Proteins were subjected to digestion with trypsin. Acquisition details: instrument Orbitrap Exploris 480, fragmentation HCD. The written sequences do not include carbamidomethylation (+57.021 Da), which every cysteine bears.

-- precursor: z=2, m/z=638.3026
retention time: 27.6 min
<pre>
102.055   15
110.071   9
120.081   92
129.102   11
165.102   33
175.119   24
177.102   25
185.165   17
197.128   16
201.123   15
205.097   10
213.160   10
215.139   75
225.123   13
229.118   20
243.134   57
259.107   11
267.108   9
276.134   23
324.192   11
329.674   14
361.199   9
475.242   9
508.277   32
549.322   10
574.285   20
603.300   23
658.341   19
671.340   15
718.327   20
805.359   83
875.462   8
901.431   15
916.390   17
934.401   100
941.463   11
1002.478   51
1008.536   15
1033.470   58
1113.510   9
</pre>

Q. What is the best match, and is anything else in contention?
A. ELVESDQNWR, very strong

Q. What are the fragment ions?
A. 934.401 y7, 805.359 y6, 215.139 a2, 1033.470 y8, 243.134 b2, 175.119 y1, 603.300 y4, 718.327 y5, 229.118 int(VE), 185.165 int(LV-28), 916.390 y7-18, 201.123 int(VE-28), 102.055 a1, 225.123 b2-18, 324.192 b3-18, 213.160 int(LV), 361.199 y2, 475.242 y3

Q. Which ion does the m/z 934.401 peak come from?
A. m/z 934.401 represents y7, namely the last 7 residues (ESDQNWR), charge 1+.

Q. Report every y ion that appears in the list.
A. y1, y2, y3, y4, y5, y6, y7 and y8.

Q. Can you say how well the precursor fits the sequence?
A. Theoretical m/z = 638.3018, thus error = +1.2 ppm.

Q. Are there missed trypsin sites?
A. None were missed.